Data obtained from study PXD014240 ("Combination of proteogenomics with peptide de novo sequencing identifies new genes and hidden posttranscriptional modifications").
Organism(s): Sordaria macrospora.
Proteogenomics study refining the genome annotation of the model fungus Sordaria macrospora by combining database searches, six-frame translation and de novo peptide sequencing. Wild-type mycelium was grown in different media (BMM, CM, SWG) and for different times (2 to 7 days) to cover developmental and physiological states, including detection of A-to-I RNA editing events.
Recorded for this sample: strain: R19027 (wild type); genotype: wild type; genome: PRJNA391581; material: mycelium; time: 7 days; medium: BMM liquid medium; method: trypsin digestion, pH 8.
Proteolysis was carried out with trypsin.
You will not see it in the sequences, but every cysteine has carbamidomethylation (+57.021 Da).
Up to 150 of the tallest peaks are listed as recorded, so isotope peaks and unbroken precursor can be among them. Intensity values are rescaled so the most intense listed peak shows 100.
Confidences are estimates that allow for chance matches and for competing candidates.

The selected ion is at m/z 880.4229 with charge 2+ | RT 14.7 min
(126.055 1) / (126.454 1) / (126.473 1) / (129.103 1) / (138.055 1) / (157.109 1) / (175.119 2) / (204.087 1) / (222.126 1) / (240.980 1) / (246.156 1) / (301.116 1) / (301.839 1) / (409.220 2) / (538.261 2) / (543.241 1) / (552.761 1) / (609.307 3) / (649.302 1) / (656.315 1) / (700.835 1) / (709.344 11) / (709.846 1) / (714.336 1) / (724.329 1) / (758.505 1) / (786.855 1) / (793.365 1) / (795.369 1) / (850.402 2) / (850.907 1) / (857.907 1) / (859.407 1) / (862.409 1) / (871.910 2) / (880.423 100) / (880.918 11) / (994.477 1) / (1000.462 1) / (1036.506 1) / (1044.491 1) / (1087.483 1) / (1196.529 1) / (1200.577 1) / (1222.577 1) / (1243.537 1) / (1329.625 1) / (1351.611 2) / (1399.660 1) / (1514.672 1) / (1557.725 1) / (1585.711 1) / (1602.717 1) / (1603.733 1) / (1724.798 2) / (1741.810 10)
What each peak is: [(175.119, "y1 +R"), (246.156, "y2 +A"), (409.220, "y3 +Y"), (538.261, "y4 +E"), (724.329, "y6 +GE"), (552.761, "y9(2+) +SHR"), (609.307, "y10(2+) +L"), (709.344, "y12(2+) +AE"), (795.369, "y14(2+) +GD"), (543.241, "b6"), (656.315, "b7 +L"), (1036.506, "b10 +SHR"), (1222.577, "b12 +GE"), (1351.611, "b13 +E"), (1514.672, "b14 +Y"), (1585.711, "b15 +A"), (793.365, "b15(2+)"), (157.109, "y1-18"), (649.302, "y5-18"), (1000.462, "y8-17"), (1087.483, "y9-17"), (1200.577, "y10-17"), (1329.625, "y11-17"), (1399.660, "y12-18"), (700.835, "y12-17(2+)"), (786.855, "y14-17(2+)"), (862.409, "b9-18"), (1557.725, "a15"), (871.910, "p-17(2+)"), (880.423, "p(2+)"), (301.116, "int GGDA"), (709.846, "y12(2+) isotope"), (880.918, "p(2+) isotope")]
Potential peptides:
* IGGDAELSHRGEEYAR | 99%
Calculated monoisotopic mass: 1758.8285 Da | Intensity explained: 88% | Cleavages seen: 9 of 15 | Organism: Sordaria macrospora | Observed mass: 1758.831 Da